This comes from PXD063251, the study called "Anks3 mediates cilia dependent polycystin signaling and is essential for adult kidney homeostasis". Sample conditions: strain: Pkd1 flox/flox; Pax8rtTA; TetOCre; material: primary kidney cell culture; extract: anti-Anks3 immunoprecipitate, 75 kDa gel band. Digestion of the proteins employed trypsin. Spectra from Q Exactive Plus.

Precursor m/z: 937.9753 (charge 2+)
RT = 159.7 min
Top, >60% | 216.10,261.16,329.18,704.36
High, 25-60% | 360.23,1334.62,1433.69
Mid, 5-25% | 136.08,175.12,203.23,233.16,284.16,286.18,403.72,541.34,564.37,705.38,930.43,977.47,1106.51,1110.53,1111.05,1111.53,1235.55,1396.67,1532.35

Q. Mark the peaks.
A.
m/z 704.36: y6
m/z 977.47: y9
m/z 1106.51: y10
m/z 1235.55: y11
m/z 1334.62: y12
m/z 1433.69: y13
m/z 216.10: b2
m/z 329.18: b3
m/z 541.34: b5

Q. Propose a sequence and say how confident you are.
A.
- SQLIVVEEGSEPSELMK | confident, 99%

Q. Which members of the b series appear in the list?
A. b2, b3 and b5.

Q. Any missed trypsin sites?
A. None were missed.